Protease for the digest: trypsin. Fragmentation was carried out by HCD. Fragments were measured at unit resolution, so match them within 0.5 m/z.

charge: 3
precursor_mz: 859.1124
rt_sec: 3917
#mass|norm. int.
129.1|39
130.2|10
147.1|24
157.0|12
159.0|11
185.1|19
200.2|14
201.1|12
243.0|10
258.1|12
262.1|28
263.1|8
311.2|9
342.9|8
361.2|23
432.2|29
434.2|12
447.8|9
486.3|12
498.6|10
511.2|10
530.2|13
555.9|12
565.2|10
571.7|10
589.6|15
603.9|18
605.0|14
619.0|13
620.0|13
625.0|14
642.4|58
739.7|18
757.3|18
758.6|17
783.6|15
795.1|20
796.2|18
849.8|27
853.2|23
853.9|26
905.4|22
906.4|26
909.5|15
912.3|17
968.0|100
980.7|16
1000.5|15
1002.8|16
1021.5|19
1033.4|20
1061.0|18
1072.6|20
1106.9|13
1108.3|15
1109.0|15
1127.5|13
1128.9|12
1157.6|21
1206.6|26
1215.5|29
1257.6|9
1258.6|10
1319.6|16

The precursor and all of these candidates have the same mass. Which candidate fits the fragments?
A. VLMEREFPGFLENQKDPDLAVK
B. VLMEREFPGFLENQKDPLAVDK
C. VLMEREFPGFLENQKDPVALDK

It's B: VLMEREFPGFLENQKDPLAVDK. Matched fragment ions of the b and y series: 15 for A, 20 for B and 16 for C.

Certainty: very high
Matched peaks:
129.1 y1-18
147.1 y1
185.1 a2
262.1 y2
361.2 y3
432.2 y4
530.2 b9^2
603.9 b10^2
620.0 y11-18^2
642.4 y6
757.3 y7
853.2 precursor-18^3
905.4 b7
909.5 y16^2
968.0 b16^2
1072.6 b18^2
1127.5 y10
1157.6 b20^2
1319.6 b11